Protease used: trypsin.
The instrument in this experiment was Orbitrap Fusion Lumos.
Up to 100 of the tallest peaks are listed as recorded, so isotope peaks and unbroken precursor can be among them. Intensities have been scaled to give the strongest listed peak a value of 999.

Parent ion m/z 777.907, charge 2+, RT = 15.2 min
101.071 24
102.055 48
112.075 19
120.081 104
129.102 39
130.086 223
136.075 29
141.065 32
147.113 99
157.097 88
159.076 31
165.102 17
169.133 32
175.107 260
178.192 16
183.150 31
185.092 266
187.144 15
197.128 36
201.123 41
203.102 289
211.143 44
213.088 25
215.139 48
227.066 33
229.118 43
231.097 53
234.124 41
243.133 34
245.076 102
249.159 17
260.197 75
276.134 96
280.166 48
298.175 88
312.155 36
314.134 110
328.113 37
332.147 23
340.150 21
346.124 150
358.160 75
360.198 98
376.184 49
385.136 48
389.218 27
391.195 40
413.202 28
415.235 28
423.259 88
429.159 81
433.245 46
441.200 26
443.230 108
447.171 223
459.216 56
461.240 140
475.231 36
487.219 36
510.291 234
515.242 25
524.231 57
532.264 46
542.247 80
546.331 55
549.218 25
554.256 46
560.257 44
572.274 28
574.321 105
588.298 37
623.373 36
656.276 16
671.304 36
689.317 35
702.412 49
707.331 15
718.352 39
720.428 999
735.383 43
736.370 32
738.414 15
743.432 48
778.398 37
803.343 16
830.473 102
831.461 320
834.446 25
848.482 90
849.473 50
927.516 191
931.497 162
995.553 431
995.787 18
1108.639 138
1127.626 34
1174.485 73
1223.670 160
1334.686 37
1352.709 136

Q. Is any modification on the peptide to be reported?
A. No modifications to list.

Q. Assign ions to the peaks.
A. 147.113 = y1, 260.197 = y2, 423.259 = y3, 510.291 = y4, 623.373 = y5, 720.428 = y6, 848.482 = y7, 995.553 = y8, 1108.639 = y9, 1223.670 = y10, 1352.709 = y11, 203.102 = b2, 332.147 = b3, 447.171 = b4, 560.257 = b5, 707.331 = b6, 129.102 = y1-H2O, 130.086 = y1-NH3, 702.412 = y6-H2O, 830.473 = y7-H2O, 831.461 = y7-NH3, 1334.686 = y11-H2O, 185.092 = b2-H2O, 314.134 = b3-H2O, 429.159 = b4-H2O, 542.247 = b5-H2O, 689.317 = b6-H2O, 175.107 = a2, 532.264 = a5, 183.150 = int PL-CO, 201.123 = int LS, 211.143 = int PL, 213.088 = int TE-H2O, 227.066 = int ED-H2O, 229.118 = int DL, 231.097 = int TE, 245.076 = int ED, 276.134 = int FQ, 280.166 = int PLS-H2O, 298.175 = int PLS, 328.113 = int TED-H2O, 340.150 = int EDL-H2O, 346.124 = int TED, 358.160 = int EDL, 376.184 = int DLF, 389.218 = int LFQ, 461.240 = int PLSY, 574.321 = int PLSYI, 101.071 = immonium Q, 102.055 = immonium E, 120.081 = immonium F, 136.075 = immonium Y

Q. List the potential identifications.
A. TTEDLFQPLSYIK [secure]

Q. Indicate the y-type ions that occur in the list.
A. y1, y2, y3, y4, y5, y6, y7, y8, y9, y10 and y11.

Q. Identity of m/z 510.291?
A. The ion at m/z 510.291 is y4, corresponding to the last 4 residues (SYIK), charge 1+.